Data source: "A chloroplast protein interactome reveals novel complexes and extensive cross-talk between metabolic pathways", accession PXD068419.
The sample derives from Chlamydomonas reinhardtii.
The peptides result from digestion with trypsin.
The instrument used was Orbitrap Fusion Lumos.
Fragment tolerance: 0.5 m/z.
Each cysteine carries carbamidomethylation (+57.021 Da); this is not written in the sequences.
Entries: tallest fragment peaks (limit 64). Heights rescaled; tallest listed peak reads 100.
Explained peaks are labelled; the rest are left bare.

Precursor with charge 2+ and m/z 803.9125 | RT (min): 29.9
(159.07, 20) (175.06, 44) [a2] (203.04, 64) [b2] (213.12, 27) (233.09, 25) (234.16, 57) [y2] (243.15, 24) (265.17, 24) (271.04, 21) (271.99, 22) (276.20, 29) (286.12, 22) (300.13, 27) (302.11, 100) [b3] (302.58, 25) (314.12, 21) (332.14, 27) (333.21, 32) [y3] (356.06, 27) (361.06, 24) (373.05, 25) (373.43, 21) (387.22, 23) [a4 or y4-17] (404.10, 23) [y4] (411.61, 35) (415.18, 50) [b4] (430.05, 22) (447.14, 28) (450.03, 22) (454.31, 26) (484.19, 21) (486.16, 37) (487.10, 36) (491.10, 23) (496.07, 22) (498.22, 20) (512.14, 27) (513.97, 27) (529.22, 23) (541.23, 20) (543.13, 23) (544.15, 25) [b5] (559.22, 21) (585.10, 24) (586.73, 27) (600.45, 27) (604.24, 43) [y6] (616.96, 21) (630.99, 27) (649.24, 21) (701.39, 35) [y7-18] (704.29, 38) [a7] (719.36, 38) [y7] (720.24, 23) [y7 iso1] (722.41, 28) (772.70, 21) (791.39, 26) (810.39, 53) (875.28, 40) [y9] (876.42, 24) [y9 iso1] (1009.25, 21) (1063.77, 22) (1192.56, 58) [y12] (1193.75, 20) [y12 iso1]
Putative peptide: SDVLESTGVDLSAVSK
Posterior probability: 99%
Alternatives: n/a
Precursor error: +0.4 ppm
Explained intensity: 39%
Cleavage: one end was not made by the enzyme
Residues whose order the peaks leave open: S1-D2, S6-T7, G8-V9, L11-S12, S15-K16